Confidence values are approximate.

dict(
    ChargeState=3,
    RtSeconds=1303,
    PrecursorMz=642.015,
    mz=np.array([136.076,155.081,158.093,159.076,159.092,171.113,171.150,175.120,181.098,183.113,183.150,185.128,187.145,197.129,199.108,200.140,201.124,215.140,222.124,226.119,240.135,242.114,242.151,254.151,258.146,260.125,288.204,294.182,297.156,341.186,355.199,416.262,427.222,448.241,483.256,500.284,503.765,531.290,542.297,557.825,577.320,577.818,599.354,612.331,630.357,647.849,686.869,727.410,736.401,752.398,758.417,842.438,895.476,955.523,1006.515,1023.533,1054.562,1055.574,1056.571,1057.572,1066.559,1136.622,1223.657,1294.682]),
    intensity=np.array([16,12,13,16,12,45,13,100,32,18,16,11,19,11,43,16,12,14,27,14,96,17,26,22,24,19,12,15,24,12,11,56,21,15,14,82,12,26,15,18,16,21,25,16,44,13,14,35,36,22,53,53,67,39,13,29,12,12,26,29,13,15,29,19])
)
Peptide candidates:
#1 EKTGTIASLQHQVDQLR | confident, 99%
Mods: none
Monoisotopic mass: 1923.0174 Da
Protein match: Putative Murein lipoprotein (Modular protein) (NITMOv2_2049, A0A0K2GBY7)
Position in protein: 81-97
Protein's organism: Nitrospira moscoviensis
Order taken from the database: E1-K2, T3-A7
Ions assigned:
- 175.120: y1
- 288.204: y2
- 416.262: y3
- 531.290: y4
- 758.417: y6
- 895.476: y7
- 448.241: y7++
- 1023.533: y8
- 1136.622: y9
- 1223.657: y10
- 612.331: y10++
- 258.146: b2
- 1294.682: b12
- 647.849: b12++
- 158.093: y1-NH3
- 1006.515: y8-NH3
- 240.135: b2-H2O
- 341.186: b3-H2O
- 159.076: int TG
- 183.113: int SL-H2O
- 185.128: int IA
- 187.145: int TI-CO
- 197.129: int TI-H2O
- 201.124: int SL
- 215.140: int TI
- 242.114: int TGT-H2O
- 242.151: int LQ
- 260.125: int TGT

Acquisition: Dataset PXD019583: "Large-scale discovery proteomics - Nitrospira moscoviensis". Species: Nitrospira moscoviensis. Recorded for this sample: strain: M-1; genome: NZ_CP011801.1; material: cells; medium: NOB mineral salts medium with nitrite; setting: membrane bioreactor, steady state; extract: membrane protein fraction (DDM solubilised). Peptides were produced with trypsin as the protease. Instrument used: Q Exactive.